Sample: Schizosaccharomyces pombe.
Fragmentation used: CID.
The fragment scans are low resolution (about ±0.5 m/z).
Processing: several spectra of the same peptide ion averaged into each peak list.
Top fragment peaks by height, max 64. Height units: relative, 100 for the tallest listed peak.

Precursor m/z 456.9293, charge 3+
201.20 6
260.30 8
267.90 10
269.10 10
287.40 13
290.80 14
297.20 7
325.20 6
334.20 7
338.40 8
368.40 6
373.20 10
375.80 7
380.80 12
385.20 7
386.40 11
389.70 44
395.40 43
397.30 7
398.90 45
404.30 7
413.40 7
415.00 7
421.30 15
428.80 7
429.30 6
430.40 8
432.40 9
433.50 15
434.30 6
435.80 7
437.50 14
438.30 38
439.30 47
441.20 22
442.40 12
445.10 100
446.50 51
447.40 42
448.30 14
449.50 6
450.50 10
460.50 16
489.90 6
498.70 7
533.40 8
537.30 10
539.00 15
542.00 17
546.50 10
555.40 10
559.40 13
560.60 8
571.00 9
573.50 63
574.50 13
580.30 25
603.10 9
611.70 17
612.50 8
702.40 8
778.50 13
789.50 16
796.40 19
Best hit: LHSLESEISLLK (prob. 99%)
Monoisotopic mass: 1367.7660 Da
Bond coverage: 5 of 11
Source protein: Structural maintenance of chromosomes protein 1 (psm1, O94383)
Residues: 711-722
Protein's organism: Schizosaccharomyces pombe
Fragment assignments: y2 (260.30) | y3 (373.20) | y5 (573.50) | y5^2+ (287.40) | y6 (702.40) | y7 (789.50) | y7^2+ (395.40) | b5 (580.30) | b5^2+ (290.80) | b6^2+ (334.20) | b7 (796.40) | b7^2+ (398.90) | b9^2+ (498.70) | b6-H2O^2+ (325.20) | b7-H2O^2+ (389.70) | b8-H2O^2+ (446.50) | b9-H2O^2+ (489.90) | b10-H2O^2+ (546.50) | b10^2+ or y5-H2O (555.40) | y5 13C (574.50)